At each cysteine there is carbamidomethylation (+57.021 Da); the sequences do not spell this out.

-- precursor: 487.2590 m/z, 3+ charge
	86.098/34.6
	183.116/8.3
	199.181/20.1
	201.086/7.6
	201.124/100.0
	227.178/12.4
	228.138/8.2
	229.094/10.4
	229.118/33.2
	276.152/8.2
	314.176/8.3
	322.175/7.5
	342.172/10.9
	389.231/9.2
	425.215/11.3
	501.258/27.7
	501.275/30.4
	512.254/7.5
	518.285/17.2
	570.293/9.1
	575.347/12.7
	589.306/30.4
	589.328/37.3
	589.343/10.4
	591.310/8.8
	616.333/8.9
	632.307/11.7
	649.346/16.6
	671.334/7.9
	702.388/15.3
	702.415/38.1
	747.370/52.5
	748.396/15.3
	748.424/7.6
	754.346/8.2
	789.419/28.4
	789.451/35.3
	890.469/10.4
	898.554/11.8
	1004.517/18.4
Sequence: DIINNTSLAELEK
Probability: 99%
Alternatives: none in contention
Elemental formula: C62H106N16O24; Precursor mass error: -1.0 ppm; Explained intensity: 57%; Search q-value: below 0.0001; Stretches of unproven order: D1-I2, I3-N4, E10-L11, E12-K13
Labelled peaks: imm(L/I) (86.10) | int. II-CO (199.18) | int. AE (201.09) | a2 (201.12) | int. II (227.18) | int. NN (229.09) | b2 (229.12) | y2 (276.15) | y4-NH3 (501.26) | y4 (518.29) | b5 (570.29) | y5 (589.33) | y11(2+) (616.33) | b6 (671.33) | y6 (702.42) | y7 (789.45) | y8 (890.47) | y9 (1004.52)

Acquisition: Taxon: Homo sapiens. Tryptic peptides from 4 µg cell lysate, injected onto 2 m monolithic silica C18 capillary column (100 µm i.d.), 8 h gradient at 500 nL/min, TripleTOF 5600. Digestion: trypsin. Run on TripleTOF 5600.